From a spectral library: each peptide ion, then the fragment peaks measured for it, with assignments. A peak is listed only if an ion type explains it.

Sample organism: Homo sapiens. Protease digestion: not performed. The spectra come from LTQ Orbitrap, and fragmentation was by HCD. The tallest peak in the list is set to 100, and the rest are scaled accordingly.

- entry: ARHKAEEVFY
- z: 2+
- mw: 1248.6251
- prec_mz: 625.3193
120.0801|18% imm F
182.0805|10% y1+
329.1480|55% y2+
402.7080|14% b7-H2O++
411.7123|21% b7++
452.2411|17% b8-H2O++
461.2472|62% b8++
493.2968|14% b4+
534.7806|100% b9++
564.3370|8% b5+
616.3136|10% precursor-H2O++
693.3765|8% b6+
822.4192|23% b7+
893.4908|24% a8+
921.4909|55% b8+
1068.5570|11% b9+
ID confidence: 99%

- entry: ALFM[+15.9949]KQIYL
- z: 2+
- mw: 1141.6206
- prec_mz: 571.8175
120.0804|28% imm F
132.1017|19% y1+
136.0753|100% imm Y
157.1333|34% a2+
185.1275|19% b2+
277.1538|6% y2-H2O+
295.1641|56% y2+
479.7551|11% y7++
664.4045|7% y5+
735.3835|26% b6+
784.4686|8% b7-CH4SO+
811.4365|11% y6+
848.4694|48% b7+
958.5009|16% y7+
1011.5281|9% b8+
ID confidence: 99%

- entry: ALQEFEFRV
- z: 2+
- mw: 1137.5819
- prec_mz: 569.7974
120.0802|27% imm F
157.1330|78% a2+
185.1277|45% b2+
242.1486|11% int LQ
258.1072|17% int QE
274.1860|17% y2+
277.1172|7% int EF
313.1854|24% b3+
340.1831|6% y5-H2O++
349.1860|6% y5++
421.2540|33% y3+
442.2271|10% b4+
468.7308|77% y7-H2O++
477.7367|11% y7++
550.2957|36% y4+
697.3649|79% y5+
808.3989|7% y6-H2O+
826.4066|100% y6+
937.4385|32% y7-NH3+
954.4638|90% y7+
ID confidence: 99%

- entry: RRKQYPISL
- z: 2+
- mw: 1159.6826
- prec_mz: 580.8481
219.1324|3% y2+
313.2081|4% b2+
358.2028|3% b5-NH3++
366.7154|5% b5++
406.7296|3% b6-NH3++
415.2424|5% b6++
429.2695|7% y4+
441.3032|3% b3+
463.2698|15% b7-NH3++
471.7829|23% b7++
506.2914|8% b8-H2O++
506.7876|9% b8-NH3++
515.2994|12% b8++
571.8422|16% precursor-H2O++
572.3346|100% precursor-NH3++
592.3291|3% y5+
715.3985|9% b5-NH3+
732.4232|5% b5+
848.4833|4% y7+
925.5328|3% b7-NH3+
ID confidence: 99%

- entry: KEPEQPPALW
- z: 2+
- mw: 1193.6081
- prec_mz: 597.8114
159.0912|12% imm W
195.1123|1% int PP
205.0965|73% y1+
227.1017|4% int EP
240.1334|9% b2-H2O+
258.1441|3% b2+
266.1487|4% int PPA
282.1800|2% int PAL
318.1797|25% y2+
355.1595|12% int PEQ
355.1788|5% b6++
379.2325|7% int PPAL
403.7042|5% b7++
439.2224|6% b8++
452.2125|1% int PEQP
484.2016|1% int EPEQ
484.2396|3% b4+
486.2699|6% y4+
486.7597|1% b9-H2O++
487.2466|2% b9-NH3++
495.7632|5% b9++
583.3220|67% y5+
594.2849|4% b5-H2O+
595.2698|11% b5-NH3+
612.2967|39% b5+
620.3012|5% int PEQPPA
709.3502|4% b6+
711.3801|1% y6+
849.4403|3% a8+
859.4294|2% b8-H2O+
860.4167|3% b8-NH3+
877.4384|61% b8+
937.4746|5% y8+
962.5276|7% a9+
972.5118|6% b9-H2O+
973.4981|8% b9-NH3+
990.5219|100% b9+
ID confidence: 99%

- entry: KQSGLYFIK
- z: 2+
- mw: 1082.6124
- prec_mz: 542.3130
120.0805|16% imm F
129.1019|100% y1-H2O+
130.0859|10% y1-NH3+
136.0753|11% imm Y
147.1122|24% y1+
239.1491|10% b2-H2O+
240.1331|15% b2-NH3+
257.1595|6% b2+
260.1960|16% y2+
407.2646|10% y3+
469.2587|6% b8++
514.2981|7% b5+
533.7988|58% precursor-NH3++
570.3262|5% y4+
677.3610|14% b6+
740.4306|9% y6+
807.4018|4% b7-NH3+
824.4279|33% b7+
827.4636|62% y7+
937.5131|20% b8+
938.5001|25% y8-NH3+
955.5228|50% y8+
ID confidence: 99%